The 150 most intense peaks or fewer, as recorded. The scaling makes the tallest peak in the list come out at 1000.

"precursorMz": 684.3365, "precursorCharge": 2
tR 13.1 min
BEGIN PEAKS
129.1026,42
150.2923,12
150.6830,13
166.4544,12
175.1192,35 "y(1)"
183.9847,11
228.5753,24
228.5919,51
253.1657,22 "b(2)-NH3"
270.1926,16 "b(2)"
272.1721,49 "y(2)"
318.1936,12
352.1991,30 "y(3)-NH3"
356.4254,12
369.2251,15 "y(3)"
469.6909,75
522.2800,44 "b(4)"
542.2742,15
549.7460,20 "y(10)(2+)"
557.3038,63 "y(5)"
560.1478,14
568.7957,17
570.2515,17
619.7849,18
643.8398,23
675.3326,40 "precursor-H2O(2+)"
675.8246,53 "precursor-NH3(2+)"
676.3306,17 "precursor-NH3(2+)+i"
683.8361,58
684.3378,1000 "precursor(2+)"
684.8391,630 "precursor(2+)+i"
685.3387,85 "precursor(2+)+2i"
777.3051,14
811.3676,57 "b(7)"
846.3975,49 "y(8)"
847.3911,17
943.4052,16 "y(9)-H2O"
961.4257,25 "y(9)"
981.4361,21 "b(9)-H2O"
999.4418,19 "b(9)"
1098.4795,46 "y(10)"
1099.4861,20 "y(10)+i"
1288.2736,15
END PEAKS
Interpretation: IRHDSSDTSPPR (0.99)
PTMs: none; Monoisotopic mass: 1366.6589 Da; Share of listed intensity explained: 83%; Bond coverage: 7 of 11; Protein match: BUD13 homolog (BUD13, Q9BRD0); Taxon: Homo sapiens

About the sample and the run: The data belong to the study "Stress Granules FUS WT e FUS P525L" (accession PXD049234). Taxon: Homo sapiens. The study characterises the protein content of stress granules in a neural human cell model carrying wild-type FUS or the ALS-linked FUS P525L mutant. Stress granules induced by arsenite were immunoprecipitated through GFP-tagged G3BP1, with beads-only controls, in triplicate. Arsenite-induced stress granules enriched by mild lysis and differential centrifugation, immunoprecipitated via GFP-G3BP1 on magnetic beads; on-bead reduction, alkylation, digestion, desalting; LC-MS/MS on Orbitrap Exploris 480, positive ESI. Conditions of this sample: material: stress granule immunoprecipitate; genotype: FUS P525L; treatment: anti-GFP pull-down (GFP-G3BP1); stress: sodium arsenite 0.5 mM. The protease used was trypsin. Acquisition details: instrument Orbitrap Exploris 480, fragmentation HCD.